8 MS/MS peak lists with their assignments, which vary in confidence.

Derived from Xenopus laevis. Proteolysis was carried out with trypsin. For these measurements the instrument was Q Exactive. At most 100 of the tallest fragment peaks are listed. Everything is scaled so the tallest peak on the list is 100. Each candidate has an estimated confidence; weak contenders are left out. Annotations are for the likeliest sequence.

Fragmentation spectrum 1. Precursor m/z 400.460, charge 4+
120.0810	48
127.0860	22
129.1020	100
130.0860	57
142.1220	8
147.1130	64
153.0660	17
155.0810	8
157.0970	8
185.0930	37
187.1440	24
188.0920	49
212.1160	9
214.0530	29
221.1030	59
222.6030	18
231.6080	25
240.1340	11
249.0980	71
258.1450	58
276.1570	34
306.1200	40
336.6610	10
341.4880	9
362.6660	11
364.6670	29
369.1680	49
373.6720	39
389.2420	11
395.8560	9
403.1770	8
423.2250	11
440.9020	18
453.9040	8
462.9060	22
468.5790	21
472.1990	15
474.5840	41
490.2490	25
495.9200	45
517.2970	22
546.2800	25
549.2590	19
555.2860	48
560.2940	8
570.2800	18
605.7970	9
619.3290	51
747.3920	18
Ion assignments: y1 +K at 147.1130; y2 +E at 276.1570; y3 +I at 389.2420; y5 +GA at 517.2970; y7 +TE at 747.3920; y10^2+ +PAH[Carbamidomethyl] at 555.2860; y11^2+ +K at 619.3290; y13^3+ +TM[Oxidation] at 495.9200; b10^2+ at 570.2800; b11^2+ +A at 605.7970; y1-H2O at 129.1020; y1-NH3 at 130.0860; y2-H2O at 258.1450; y10-H2O^2+ at 546.2800; a2 at 187.1440
Possible identities:
* LTM[Oxidation]KPAH[Carbamidomethyl]TEGAIEK: about even
* [Carbamidomethyl]-LTM[Oxidation]KPAHTEGAIEK: less likely
The peaks do not settle the modification site.

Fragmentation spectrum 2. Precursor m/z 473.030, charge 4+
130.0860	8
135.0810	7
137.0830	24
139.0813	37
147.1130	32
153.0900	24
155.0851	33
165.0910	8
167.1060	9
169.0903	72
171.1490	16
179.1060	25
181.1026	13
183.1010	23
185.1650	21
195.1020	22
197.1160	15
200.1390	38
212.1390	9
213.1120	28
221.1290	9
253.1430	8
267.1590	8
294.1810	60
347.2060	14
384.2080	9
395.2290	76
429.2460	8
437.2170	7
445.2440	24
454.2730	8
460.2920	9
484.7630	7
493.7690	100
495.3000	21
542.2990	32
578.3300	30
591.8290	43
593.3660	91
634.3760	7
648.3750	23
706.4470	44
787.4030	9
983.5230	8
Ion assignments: y1 +K at 147.1130; y2 +F at 294.1810; y3 +T at 395.2290; y5 +VV at 593.3660; y6 +L at 706.4470; b2 +AK at 200.1390; b3 +F at 347.2060; b4 +L at 460.2920; b8^2+ at 445.2440; b9^2+ +P at 493.7690; b10^2+ +P at 542.2990; b11^2+ +V at 591.8290; b12^2+ +L at 648.3750; y1-NH3 at 130.0860; y2-NH3^2+ at 139.0813; b9-H2O^2+ at 484.7630
Possible identities:
* AKFLGDKEPPVLVVTFK selected as M+1: almost certain

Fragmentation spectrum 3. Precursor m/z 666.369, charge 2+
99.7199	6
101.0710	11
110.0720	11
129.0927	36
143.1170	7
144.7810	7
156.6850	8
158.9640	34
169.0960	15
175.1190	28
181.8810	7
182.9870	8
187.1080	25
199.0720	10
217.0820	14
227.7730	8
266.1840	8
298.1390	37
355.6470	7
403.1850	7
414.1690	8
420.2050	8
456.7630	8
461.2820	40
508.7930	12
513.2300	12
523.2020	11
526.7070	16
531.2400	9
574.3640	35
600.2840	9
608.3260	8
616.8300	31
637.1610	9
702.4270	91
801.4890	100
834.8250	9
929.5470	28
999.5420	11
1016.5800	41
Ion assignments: y1 +R at 175.1190; y3 +TK[Carbamidomethyl] at 461.2820; y4 +L at 574.3640; y5 +Q at 702.4270; y6 +V at 801.4890; y7 +Q at 929.5470; y8 +S at 1016.5800; y8^2+ at 508.7930; y10^2+ +SE at 616.8300; b2 +VS at 187.1080; b4 +ES at 403.1850; b5 +Q at 531.2400; y7-NH3^2+ at 456.7630; y8-NH3 at 999.5420; y10-NH3^2+ at 608.3260; b2-H2O at 169.0960; b3-H2O at 298.1390; b5-H2O at 513.2300; internal SE-H2O at 199.0720; internal SE at 217.0820; Q immonium at 101.0710
Possible identities:
* VSESQVQLTK[Carbamidomethyl]R: more likely than not

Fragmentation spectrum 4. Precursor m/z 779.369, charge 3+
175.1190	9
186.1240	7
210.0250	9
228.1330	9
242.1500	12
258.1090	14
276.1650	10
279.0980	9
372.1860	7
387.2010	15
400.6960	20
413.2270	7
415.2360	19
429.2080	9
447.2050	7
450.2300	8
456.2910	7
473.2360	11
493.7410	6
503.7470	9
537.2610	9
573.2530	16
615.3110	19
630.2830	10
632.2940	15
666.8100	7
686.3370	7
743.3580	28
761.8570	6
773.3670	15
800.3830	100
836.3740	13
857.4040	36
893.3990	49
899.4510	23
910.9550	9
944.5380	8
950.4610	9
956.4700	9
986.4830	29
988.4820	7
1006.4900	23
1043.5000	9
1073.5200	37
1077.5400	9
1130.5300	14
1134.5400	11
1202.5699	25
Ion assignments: y1 +R at 175.1190; y2 +T at 276.1650; y3 +H at 413.2270; y4 +C[Carbamidomethyl] at 573.2530; y5 +I at 686.3370; y6 +G at 743.3580; y6^2+ at 372.1860; y7 +G at 800.3830; y7^2+ at 400.6960; y8 +V at 899.4510; y8^2+ at 450.2300; y9 +S at 986.4830; y9^2+ at 493.7410; y10 +S at 1073.5200; y10^2+ at 537.2610; y11 +E at 1202.5699; b1 +[Carbamidomethyl]-K at 186.1240; b5 at 615.3110; b7 +YD at 893.3990; b7^2+ at 447.2050; b8 +L at 1006.4900; b8^2+ at 503.7470; b9 +Q at 1134.5400; b10^2+ +E at 632.2940; b8-H2O at 988.4820; b11-H2O^2+ at 666.8100; precursor-H2O^3+ at 773.3670; internal GGI at 228.1330; internal LQ at 242.1500; internal QE at 258.1090; internal YD at 279.0980
Possible identities:
* [Carbamidomethyl]-KSQDVYDLQESSVGGIC[Carbamidomethyl]HTR: more likely than not
* K[Carbamidomethyl]SQDVYDLQESSVGGIC[Carbamidomethyl]HTR: less likely
The peaks do not settle the modification site.

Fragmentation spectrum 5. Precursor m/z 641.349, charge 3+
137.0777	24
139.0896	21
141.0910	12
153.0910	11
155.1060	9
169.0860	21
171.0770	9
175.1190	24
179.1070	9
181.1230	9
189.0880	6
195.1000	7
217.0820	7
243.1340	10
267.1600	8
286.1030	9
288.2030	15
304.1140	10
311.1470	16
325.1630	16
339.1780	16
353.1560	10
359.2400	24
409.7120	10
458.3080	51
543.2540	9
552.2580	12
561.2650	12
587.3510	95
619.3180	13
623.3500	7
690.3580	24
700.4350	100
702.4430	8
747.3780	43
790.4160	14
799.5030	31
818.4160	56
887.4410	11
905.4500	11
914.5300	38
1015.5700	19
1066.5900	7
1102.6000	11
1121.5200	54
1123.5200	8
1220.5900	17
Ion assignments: y1 +R at 175.1190; y2 +L at 288.2030; y3 +A at 359.2400; y4 +V at 458.3080; y5 +E at 587.3510; y6 +L at 700.4350; y7 +V at 799.5030; y8 +D at 914.5300; y9 +T at 1015.5700; y10 +S at 1102.6000; b5 at 619.3180; b6 +A at 690.3580; b7 +G at 747.3780; b8 +A at 818.4160; b8^2+ at 409.7120; b9 +S at 905.4500; b11 +TD at 1121.5200; b11^2+ at 561.2650; b12 +V at 1220.5900; b9-H2O at 887.4410; b11-H2O^2+ at 552.2580; a8 at 790.4160; internal ST-H2O at 171.0770; internal ST at 189.0880; internal ES at 217.0820; internal LE at 243.1340; internal STD-H2O at 286.1030; internal STD at 304.1140
Possible identities:
* VRESFAGASTDVLEVALR selected as M+2: almost certain

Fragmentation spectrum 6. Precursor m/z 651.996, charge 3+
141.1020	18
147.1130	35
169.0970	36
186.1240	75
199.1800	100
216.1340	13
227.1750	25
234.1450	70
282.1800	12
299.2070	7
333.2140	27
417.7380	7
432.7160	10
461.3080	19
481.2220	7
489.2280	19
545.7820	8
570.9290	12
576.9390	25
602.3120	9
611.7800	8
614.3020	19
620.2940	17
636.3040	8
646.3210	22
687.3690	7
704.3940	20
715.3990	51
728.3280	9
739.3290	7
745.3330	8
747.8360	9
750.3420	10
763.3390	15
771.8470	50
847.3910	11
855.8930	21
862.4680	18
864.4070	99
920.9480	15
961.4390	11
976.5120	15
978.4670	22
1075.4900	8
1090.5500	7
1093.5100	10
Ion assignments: y1 +K at 147.1130; y2 +S at 234.1450; y3 +V at 333.2140; y4 +K at 461.3080; y6 +QD at 704.3940; y7^2+ +C[Carbamidomethyl] at 432.7160; y8 +N at 978.4670; y10^2+ +FN at 620.2940; y12^2+ +TD at 728.3280; y13^2+ +S at 771.8470; y14^2+ +K[Carbamidomethyl] at 864.4070; y15^2+ +I at 920.9480; y15^3+ at 614.3020; b2 +II at 227.1750; b6 at 715.3990; b7 +F at 862.4680; b8 +N at 976.5120; b9 +N at 1090.5500; b9^2+ at 545.7820; y2-H2O at 216.1340; y6-NH3 at 687.3690; y7-NH3 at 847.3910; y8-NH3 at 961.4390; y8-NH3^2+ at 481.2220; y9-NH3 at 1075.4900; y10-NH3^2+ at 611.7800; y13-NH3^2+ at 763.3390; y14-NH3^2+ at 855.8930; a2 at 199.1800; precursor-NH3^3+ at 646.3210; internal IK[Carbamidomethyl] at 299.2070; internal K[Carbamidomethyl]STD at 489.2280
Possible identities:
* IIK[Carbamidomethyl]STDFNNC[Carbamidomethyl]QDKVSK: highly likely

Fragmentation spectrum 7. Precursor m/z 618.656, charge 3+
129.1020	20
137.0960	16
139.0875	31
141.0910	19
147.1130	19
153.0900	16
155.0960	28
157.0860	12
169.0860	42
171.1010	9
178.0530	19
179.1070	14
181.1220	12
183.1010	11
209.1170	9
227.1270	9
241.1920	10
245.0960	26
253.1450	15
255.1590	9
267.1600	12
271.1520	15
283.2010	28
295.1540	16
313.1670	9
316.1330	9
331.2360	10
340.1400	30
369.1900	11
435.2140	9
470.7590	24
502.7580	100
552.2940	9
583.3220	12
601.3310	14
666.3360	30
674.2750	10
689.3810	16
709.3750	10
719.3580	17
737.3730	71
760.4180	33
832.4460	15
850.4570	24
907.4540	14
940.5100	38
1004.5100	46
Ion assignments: y1 +K at 147.1130; y3 +AL at 331.2360; y7 at 689.3810; y8 +A at 760.4180; y9 +M[Oxidation] at 907.4540; y10 +P at 1004.5100; y10^2+ at 502.7580; b2 +HW[Oxidation] at 340.1400; b4 +LV at 552.2940; b5 +N at 666.3360; b6 +A at 737.3730; b6^2+ at 369.1900; b7 +I at 850.4570; y1-H2O at 129.1020; y10-CH4SO at 940.5100; y10-CH4SO^2+ at 470.7590; b3-H2O at 435.2140; b6-H2O at 719.3580; b7-H2O at 832.4460; a6 at 709.3750; internal PM[Oxidation] at 245.0960; internal PM[Oxidation]A at 316.1330
Possible identities:
* HW[Oxidation]LVNAIPM[Oxidation]AGSVDALK: more likely than not
* H[Oxidation]WLVNAIPM[Oxidation]AGSVDALK: less likely
The peaks do not settle the modification site.

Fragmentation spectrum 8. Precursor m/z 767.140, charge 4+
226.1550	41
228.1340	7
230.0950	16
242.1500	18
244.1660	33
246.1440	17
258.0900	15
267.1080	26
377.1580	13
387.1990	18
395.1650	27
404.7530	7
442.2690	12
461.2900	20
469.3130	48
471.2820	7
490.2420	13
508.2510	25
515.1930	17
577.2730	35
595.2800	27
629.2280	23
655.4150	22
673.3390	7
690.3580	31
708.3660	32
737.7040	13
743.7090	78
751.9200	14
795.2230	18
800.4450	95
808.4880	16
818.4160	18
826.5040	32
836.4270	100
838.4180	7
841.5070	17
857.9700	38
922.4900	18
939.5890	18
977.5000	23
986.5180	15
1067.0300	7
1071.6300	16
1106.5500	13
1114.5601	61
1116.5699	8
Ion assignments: y2 +PK at 244.1660; y4 +PK at 469.3130; y6 +SV at 655.4150; y8 +SV at 841.5070; y14^2+ at 751.9200; y15^2+ +P at 800.4450; y20^2+ at 1114.5601; b2 +EH at 267.1080; b3 +Q at 395.1650; b4 +L at 508.2510; b5 +S at 595.2800; b6 +L at 708.3660; b7 +Q at 836.4270; y2-H2O at 226.1550; y18-NH3^2+ at 977.5000; b3-H2O at 377.1580; b4-H2O at 490.2420; b5-H2O at 577.2730; b6-H2O at 690.3580; b7-H2O at 818.4160; internal VQ at 228.1340; internal PC[Carbamidomethyl]-CO at 230.0950; internal QL at 242.1500; internal PC[Carbamidomethyl] at 258.0900; internal QLSL at 442.2690; internal PC[Carbamidomethyl]QE at 515.1930
Possible identities:
* EHQLSLQPC[Carbamidomethyl]QENPPAHEVQSVSVPKPK selected as M+2: highly likely